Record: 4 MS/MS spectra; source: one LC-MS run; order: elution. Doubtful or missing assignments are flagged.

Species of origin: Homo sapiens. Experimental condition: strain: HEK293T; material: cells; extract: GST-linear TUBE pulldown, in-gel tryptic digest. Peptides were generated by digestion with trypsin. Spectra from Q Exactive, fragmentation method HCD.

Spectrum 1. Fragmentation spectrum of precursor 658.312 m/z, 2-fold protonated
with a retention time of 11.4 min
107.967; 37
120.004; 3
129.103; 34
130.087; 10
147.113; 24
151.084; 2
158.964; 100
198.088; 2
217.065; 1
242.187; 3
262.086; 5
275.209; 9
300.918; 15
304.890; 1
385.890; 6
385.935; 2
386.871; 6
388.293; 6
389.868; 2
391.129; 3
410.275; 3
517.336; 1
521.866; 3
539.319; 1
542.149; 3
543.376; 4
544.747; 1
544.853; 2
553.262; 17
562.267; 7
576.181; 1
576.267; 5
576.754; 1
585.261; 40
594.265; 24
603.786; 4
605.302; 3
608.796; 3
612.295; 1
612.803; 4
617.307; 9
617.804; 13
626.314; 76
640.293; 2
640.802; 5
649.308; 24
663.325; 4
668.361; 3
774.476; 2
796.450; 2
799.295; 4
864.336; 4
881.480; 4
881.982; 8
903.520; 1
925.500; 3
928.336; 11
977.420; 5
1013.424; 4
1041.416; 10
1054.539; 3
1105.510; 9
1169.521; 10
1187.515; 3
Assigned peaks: 147.113 [y1+], 275.209 [y2+], 388.293 [y3+], 517.336 [y4+], 668.361 [y5+], 796.450 [y6+], 925.500 [y7+], 1054.539 [y8+], 262.086 [b2+], 391.129 [b3+], 799.295 [b6+], 928.336 [b7+], 1041.416 [b8+], 1169.521 [b9+], 585.261 [b9++], 129.103 [y1-H2O+], 130.087 [y1-NH3+], 198.088 [b2-CH4SO+], 864.336 [b7-CH4SO+], 977.420 [b8-CH4SO+], 1105.510 [b9-CH4SO+], 576.754 [b9-NH3++], 1013.424 [a8+], 626.314 [p-CH4SO++], 649.308 [p-H2O++]
Best match: M(ox)NEEKEELKK with a sodium ion in place of a proton (+21.982 Da) (unlocalised) [probable, 90%]

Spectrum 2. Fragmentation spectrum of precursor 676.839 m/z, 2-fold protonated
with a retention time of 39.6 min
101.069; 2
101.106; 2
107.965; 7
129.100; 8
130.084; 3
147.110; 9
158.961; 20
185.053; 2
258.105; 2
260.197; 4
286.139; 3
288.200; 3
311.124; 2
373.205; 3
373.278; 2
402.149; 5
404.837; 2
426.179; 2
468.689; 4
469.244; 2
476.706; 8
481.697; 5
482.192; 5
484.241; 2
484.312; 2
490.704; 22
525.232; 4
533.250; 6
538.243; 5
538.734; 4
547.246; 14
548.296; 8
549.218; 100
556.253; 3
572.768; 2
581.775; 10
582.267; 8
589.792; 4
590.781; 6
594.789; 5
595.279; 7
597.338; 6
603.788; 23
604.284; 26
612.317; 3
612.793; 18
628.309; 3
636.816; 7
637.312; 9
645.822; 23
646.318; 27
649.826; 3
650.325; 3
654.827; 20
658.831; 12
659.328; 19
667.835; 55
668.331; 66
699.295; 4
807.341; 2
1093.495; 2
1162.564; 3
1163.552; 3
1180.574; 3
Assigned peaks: -
Best match: none found

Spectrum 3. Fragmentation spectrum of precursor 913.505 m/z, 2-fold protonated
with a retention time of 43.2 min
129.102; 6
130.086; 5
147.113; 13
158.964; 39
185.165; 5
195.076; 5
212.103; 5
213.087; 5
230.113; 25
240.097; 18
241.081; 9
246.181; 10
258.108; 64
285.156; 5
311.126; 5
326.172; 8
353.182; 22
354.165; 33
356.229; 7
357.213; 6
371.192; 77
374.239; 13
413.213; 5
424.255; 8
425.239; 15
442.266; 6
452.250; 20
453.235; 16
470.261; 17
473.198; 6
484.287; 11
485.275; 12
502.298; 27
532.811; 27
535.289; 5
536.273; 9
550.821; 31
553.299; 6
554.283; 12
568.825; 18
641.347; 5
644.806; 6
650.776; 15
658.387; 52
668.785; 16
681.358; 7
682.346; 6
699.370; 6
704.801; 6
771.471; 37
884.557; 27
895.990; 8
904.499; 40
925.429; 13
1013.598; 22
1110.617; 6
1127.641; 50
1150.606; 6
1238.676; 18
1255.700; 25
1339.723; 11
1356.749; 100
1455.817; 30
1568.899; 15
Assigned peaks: 147.113 [y1+], 246.181 [y2+], 374.239 [y3+], 502.298 [y4+], 658.387 [y5+], 771.471 [y6+], 884.557 [y7+], 1013.598 [y8+], 1127.641 [y9+], 1255.700 [y10+], 1356.749 [y11+], 1455.817 [y12+], 1568.899 [y13+], 258.108 [b2+], 371.192 [b3+], 470.261 [b4+], 699.370 [b6+], 129.102 [y1-H2O+], 130.086 [y1-NH3+], 356.229 [y3-H2O+], 357.213 [y3-NH3+], 484.287 [y4-H2O+], 485.275 [y4-NH3+], 1110.617 [y9-NH3+], 1238.676 [y10-NH3+], 1339.723 [y11-NH3+], 240.097 [b2-H2O+], 241.081 [b2-NH3+], 353.182 [b3-H2O+], 354.165 [b3-NH3+], 452.250 [b4-H2O+], 453.235 [b4-NH3+], 553.299 [b5-H2O+], 554.283 [b5-NH3+], 681.358 [b6-H2O+], 682.346 [b6-NH3+], 925.429 [b8-NH3+], 1150.606 [b10-H2O+], 230.113 [a2+], 442.266 [a4+], 904.499 [p-H2O++], 285.156 [int. K(fo)Q], 413.213 [int. K(fo)QQ], 473.198 [int. TQNE]
Best match: QELVTQNELLK(fo)QQVK [probable, 90%]

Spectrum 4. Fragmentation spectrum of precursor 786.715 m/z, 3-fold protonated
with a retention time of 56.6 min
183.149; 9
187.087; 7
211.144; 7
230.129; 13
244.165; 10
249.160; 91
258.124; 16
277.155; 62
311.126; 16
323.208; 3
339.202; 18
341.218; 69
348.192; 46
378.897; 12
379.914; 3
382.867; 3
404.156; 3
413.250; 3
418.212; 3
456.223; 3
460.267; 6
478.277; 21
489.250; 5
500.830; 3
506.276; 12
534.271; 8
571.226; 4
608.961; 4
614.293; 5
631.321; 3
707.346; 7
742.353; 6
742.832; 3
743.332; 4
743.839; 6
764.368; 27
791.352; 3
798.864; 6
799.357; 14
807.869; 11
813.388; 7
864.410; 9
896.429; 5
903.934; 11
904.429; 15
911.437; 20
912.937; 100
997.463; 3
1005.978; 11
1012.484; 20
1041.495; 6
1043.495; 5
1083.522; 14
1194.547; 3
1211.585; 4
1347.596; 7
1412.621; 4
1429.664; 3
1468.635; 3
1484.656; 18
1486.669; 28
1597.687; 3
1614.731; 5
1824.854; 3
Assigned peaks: 244.165 [y2+], 341.218 [y3+], 478.277 [y4+], 707.346 [y7+], 764.368 [y8+], 911.437 [y9+], 456.223 [y9++], 1012.484 [y10+], 1083.522 [y11+], 1211.585 [y12+], 1486.669 [y14+], 743.839 [y14++], 1614.731 [y15+], 807.869 [y15++], 864.410 [y16++], 1824.854 [y17+], 912.937 [y17++], 1005.978 [y18++], 1041.495 [y19++], 277.155 [b2+], 348.192 [b3+], 534.271 [b4+], 631.321 [b5+], 323.208 [y3-H2O+], 460.267 [y4-H2O+], 1194.547 [y12-NH3+], 1412.621 [y13-NH3+], 798.864 [y15-H2O++], 799.357 [y15-NH3++], 903.934 [y17-H2O++], 904.429 [y17-NH3++], 997.463 [y18-NH3++], 249.160 [a2+], 506.276 [a4+], 183.149 [int. PL-CO], 211.144 [int. PL], 230.129 [int. AW-CO], 258.124 [int. AW], 339.202 [int. PLQ], 404.156 [int. QGW(diox)], 614.293 [int. PLQGW(diox)], 742.353 [int. PLQGW(diox)Q]
Best match: YIAWPLQGW(diox)QATFGGGDHPPK [probable, 90%]